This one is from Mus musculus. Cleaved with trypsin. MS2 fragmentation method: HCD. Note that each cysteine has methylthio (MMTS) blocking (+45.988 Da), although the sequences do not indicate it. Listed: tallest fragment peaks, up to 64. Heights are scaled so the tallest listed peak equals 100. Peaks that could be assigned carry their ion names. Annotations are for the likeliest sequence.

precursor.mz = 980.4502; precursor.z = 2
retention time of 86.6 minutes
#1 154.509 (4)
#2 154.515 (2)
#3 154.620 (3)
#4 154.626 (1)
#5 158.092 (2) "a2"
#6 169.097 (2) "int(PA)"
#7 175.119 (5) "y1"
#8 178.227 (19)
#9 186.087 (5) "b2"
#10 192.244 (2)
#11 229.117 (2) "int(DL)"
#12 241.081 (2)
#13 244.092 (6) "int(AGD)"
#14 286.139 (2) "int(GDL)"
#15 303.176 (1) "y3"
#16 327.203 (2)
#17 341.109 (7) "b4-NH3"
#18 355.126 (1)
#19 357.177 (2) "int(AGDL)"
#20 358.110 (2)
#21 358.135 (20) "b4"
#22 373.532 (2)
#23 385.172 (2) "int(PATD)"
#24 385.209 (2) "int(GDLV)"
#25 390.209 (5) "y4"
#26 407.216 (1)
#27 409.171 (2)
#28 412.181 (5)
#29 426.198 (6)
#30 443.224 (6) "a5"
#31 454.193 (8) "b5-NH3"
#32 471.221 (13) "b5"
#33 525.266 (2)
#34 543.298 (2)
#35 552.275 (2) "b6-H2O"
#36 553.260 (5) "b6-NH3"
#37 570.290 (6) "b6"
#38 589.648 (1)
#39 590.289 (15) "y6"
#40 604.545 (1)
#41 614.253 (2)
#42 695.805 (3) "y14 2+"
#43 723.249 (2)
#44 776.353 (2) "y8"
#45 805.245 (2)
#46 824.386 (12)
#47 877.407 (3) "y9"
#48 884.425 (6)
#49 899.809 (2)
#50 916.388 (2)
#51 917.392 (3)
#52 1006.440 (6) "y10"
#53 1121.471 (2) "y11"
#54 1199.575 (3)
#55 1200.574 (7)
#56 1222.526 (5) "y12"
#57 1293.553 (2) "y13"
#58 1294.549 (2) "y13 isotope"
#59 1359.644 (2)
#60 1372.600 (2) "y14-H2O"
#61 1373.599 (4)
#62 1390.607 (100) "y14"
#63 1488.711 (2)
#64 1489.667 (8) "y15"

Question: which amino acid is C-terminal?
Arginine, symbol R.

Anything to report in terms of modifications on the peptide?
No, there is none to report.

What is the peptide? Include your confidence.
NAGDLVPATDETADAESGAR
P(correct): 99%

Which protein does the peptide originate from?
CDKN2A-interacting protein (Cdkn2aip, Q8BI72), residues 42 to 61.

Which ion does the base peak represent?
Peak m/z 1390.607 -> y14: the last 14 residues (PATDETADAESGAR), charge 1+.

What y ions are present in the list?
y1, y3, y4, y6, y8, y9, y10, y11, y12, y13, y14 and y15.